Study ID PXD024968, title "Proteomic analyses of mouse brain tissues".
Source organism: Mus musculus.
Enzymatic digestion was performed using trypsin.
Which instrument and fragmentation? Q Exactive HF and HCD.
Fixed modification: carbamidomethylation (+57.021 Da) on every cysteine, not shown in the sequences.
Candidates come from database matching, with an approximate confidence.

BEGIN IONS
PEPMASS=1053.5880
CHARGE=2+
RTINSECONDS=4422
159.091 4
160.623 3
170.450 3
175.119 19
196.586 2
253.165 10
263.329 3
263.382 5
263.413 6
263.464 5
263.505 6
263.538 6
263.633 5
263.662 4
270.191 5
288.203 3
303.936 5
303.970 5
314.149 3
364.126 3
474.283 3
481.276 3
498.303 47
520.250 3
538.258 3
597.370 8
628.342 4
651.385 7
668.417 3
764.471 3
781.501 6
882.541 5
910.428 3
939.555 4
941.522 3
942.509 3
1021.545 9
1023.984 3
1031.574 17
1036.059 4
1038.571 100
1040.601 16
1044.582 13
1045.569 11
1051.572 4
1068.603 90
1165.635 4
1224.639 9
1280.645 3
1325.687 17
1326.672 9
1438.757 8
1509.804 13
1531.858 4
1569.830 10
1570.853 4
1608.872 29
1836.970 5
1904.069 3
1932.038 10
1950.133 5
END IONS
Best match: LRLDVAITGEPPPTATWLR
Estimated confidence: almost certain, 99%
Elemental formula: C96H156N26O27 | Theoretical neutral mass: 2105.1633 Da | Precursor error: -0.9 ppm | Backbone bonds with an ion: 13 of 18 | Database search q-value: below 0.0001 | Protein: Myosin-binding protein C, fast-type (Mybpc2, Q5XKE0) | Location: 557-575 | Protein's organism: Mus musculus | Order taken from the database: L1-R2, L3-D4, P12-A15
Marked peaks:
ion	m/z
y9	1038.571
b10	1068.603
b4	498.303
y15	1608.872
y1	175.119
y12	1325.687
a10	1040.601
prec-H2O^2+	1044.582
y14	1509.804
b2-NH3	253.165
b18	1932.038
y9-NH3	1021.545
y11	1224.639
b5	597.370
y13	1438.757
b6-NH3	651.385
b7	781.501
y17	1836.970
b2	270.191
b8	882.541
b11	1165.635
immonium W	159.091
b15	1531.858
b10-NH3	1051.572
b9	939.555
a18	1904.069
b6	668.417
y8	941.522
y2	288.203
b4-NH3	481.276
b7-NH3	764.471
y3	474.283